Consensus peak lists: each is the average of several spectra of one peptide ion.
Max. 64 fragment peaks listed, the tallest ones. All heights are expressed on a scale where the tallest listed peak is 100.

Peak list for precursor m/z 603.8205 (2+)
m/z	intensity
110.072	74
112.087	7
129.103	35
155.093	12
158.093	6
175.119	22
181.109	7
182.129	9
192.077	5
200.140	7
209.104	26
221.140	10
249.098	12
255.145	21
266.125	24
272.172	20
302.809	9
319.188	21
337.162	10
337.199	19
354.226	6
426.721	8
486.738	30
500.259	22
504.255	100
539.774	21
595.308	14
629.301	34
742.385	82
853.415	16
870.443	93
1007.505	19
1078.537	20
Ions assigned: 175.119 is y1 +R | 272.172 is y2 +P | 500.259 is y4 +NN | 629.301 is y5 +E | 742.385 is y6 +I | 870.443 is y7 +Q | 1007.505 is y8 +H | 504.255 is y8++ | 1078.537 is y9 +A | 539.774 is y9++ | 200.140 is b2 +KA | 337.199 is b3 +H | 158.093 is y1-NH3 | 255.145 is y2-NH3 | 853.415 is y7-NH3 | 426.721 is y7-H2O++ | 182.129 is b2-H2O | 319.188 is b3-H2O | 595.308 is precursor-NH3++ | 181.109 is internal-AH-CO | 209.104 is internal-AH | 266.125 is internal-HQ | 337.162 is internal-AHQ | 110.072 is Imm-H | 112.087 is Imm-R-NH3
Possible identities:
  KAHQIENNPR, high, 99%
Cleavages seen: 8 of 9 | Protein match: Pyridoxine/pyridoxamine 5'-phosphate oxidase (pdxH, P0AFI7) | Location: 89-98 | Taxon: Escherichia coli | Order taken from the database: none

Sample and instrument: organism=Escherichia coli. Fragment ions were generated by HCD.